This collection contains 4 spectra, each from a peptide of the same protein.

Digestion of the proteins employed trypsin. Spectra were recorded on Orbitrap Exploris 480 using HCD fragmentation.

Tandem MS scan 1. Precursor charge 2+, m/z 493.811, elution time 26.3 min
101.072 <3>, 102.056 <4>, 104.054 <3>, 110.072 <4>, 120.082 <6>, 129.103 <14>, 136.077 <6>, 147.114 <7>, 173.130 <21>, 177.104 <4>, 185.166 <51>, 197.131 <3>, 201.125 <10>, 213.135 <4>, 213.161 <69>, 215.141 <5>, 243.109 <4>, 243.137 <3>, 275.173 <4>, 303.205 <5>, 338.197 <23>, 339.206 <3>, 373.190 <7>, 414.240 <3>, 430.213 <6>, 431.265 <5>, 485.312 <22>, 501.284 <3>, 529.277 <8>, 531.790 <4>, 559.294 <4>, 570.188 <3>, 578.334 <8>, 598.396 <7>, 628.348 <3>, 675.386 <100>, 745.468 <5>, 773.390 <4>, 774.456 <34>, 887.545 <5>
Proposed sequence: VLVPFQGVK (0.99)
What each peak is:
m/z 675.39: y6
m/z 213.16: b2
m/z 185.17: a2
m/z 774.46: y7
m/z 338.20: y6^2
m/z 129.10: y1-18
m/z 529.28: internal PFQGV
m/z 578.33: y5
m/z 147.11: y1
m/z 373.19: internal PFQ
m/z 430.21: internal PFQG
m/z 120.08: immonium F
m/z 431.27: y4
m/z 887.55: y8
m/z 303.21: y3
m/z 414.24: y4-17
m/z 197.13: internal VP
m/z 101.07: immonium Q

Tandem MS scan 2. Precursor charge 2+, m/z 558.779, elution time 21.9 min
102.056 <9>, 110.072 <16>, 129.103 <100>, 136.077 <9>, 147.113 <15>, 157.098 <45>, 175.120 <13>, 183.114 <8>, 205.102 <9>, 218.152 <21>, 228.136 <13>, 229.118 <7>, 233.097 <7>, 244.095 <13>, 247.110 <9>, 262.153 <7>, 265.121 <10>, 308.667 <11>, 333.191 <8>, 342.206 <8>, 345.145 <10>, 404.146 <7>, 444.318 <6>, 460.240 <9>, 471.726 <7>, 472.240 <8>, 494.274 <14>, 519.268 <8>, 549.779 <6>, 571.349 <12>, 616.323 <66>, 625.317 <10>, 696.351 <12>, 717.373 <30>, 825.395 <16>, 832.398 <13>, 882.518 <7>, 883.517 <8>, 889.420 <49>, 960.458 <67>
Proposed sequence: GVAGDTPWASR (0.99)
What each peak is:
m/z 129.10: a2
m/z 960.46: y9
m/z 616.32: y5
m/z 889.42: y8
m/z 157.10: b2
m/z 717.37: y6
m/z 244.10: internal AGD
m/z 228.14: b3
m/z 832.40: y7
m/z 175.12: y1
m/z 308.67: y5^2
m/z 345.15: internal AGDT
m/z 333.19: y3
m/z 519.27: y4
m/z 262.15: y2
m/z 471.73: y9-18^2
m/z 549.78: prec-18^2

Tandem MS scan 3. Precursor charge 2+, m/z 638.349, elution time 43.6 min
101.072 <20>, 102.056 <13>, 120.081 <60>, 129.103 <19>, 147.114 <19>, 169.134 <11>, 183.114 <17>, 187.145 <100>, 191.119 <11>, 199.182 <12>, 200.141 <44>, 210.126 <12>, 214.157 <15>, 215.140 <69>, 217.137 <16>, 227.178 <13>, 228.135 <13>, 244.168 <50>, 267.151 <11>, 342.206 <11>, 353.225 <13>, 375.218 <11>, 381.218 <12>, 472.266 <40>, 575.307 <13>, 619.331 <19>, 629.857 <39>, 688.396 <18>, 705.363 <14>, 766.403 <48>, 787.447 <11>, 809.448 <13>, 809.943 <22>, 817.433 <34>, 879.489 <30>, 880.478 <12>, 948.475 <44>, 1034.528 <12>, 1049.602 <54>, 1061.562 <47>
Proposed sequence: TLLMELAELDK (0.99)
What each peak is:
m/z 187.15: a2
m/z 215.14: b2
m/z 1061.56: y9
m/z 948.48: y8
m/z 817.43: y7
m/z 129.10: y1-18
m/z 147.11: y1
m/z 688.40: y6
m/z 575.31: y5
m/z 102.06: immonium E

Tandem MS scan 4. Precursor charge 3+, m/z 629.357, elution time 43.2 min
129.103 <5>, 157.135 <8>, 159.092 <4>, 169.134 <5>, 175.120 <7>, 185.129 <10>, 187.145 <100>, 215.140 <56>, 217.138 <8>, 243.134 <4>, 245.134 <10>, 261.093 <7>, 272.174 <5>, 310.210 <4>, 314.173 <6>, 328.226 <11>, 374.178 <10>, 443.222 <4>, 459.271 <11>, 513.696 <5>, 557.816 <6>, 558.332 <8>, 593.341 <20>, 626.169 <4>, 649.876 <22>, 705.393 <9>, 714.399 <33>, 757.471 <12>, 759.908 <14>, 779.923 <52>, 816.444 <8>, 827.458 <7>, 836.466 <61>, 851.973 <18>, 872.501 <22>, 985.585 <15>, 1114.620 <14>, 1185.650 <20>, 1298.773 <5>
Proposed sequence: TLLMELAELDKAVNVAR (0.99)
What each peak is:
m/z 187.15: a2
m/z 836.47: y15^2
m/z 215.14: b2
m/z 779.92: y14^2
m/z 714.40: b13^2
m/z 649.88: y12^2
m/z 872.50: y8
m/z 593.34: y11^2
m/z 1185.65: y11
m/z 985.59: y9
m/z 1114.62: y10
m/z 757.47: y7
m/z 459.27: b4
m/z 328.23: b3
m/z 374.18: internal LME
m/z 185.13: internal LA
m/z 245.13: internal LM
m/z 705.39: b13-18^2
m/z 157.14: internal LA-28
m/z 558.33: y5
m/z 217.14: internal LM-28
m/z 261.09: internal ME
m/z 175.12: y1
m/z 827.46: y15-18^2
m/z 557.82: y10^2
m/z 314.17: internal ELA
m/z 310.21: b3-18
m/z 243.13: internal EL

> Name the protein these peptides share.
Mechanosensitive ion channel protein (C3Y92_12875, A0A4P6HLP7, Solidesulfovibrio carbinolicus).

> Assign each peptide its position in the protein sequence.
GVAGDTPWASR (92-102), TLLMELAELDK (103-113), TLLMELAELDKAVNVAR (103-119), VLVPFQGVK (725-733).

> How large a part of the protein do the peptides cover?
The peptides include 37 of the 787 residues of the protein (5%).